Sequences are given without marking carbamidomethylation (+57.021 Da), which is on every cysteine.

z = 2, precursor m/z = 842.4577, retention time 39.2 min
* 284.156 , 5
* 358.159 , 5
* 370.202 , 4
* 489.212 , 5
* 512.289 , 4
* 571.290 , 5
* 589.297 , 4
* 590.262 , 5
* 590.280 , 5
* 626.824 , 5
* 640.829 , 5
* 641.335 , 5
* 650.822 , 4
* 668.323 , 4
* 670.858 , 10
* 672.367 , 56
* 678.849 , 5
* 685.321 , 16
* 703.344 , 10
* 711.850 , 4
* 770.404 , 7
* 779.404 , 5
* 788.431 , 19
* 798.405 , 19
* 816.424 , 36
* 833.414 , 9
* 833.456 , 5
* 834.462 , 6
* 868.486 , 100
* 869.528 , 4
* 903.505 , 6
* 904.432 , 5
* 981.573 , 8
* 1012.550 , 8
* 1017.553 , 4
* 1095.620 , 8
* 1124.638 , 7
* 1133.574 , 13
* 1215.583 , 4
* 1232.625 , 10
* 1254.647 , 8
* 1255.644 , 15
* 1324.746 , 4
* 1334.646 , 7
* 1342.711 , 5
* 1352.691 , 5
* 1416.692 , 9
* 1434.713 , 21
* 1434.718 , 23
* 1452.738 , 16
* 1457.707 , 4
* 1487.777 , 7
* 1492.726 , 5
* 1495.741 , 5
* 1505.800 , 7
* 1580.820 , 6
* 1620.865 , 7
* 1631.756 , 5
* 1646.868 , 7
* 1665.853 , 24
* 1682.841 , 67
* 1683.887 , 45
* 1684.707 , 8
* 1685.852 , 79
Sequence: LLTTCNIPVPSDVRV 0.90
Modifications: only the fixed ones; Chemical formula: C73H126N20O23S; Error: -1.0 ppm; Share of listed intensity explained: 34%; Bonds covered: 6 of 14; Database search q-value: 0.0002; Protein match: Phosphoglycerate kinase (pgk, Q8XD03); Precursor neutral mass: 1682.901 Da; Peptide ends: one end was not made by the enzyme
Peak identities: 489.21 is int. TCNI, 571.29 is b(5)-H2O, 589.30 is b(5), 672.37 is y(6), 678.85 is y(12)(2+), 703.34 is b(6), 788.43 is a(7), 816.42 is b(7), 833.46 is precursor-H2O(2+), 868.49 is y(8), 981.57 is y(9), 1012.55 is b(9), 1095.62 is y(10), 1255.64 is y(11)

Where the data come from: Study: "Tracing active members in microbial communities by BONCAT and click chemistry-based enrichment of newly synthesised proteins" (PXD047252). Organisms in this study: Saccharomyces cerevisiae and Escherichia coli str. K-12 substr. W3110. Recorded for this sample: extract: newly synthesised protein eluate (amino acid-blocked streptavidin beads). Enzyme used for proteolysis: trypsin. MS instrument: Bruker Daltonics timsTOF series.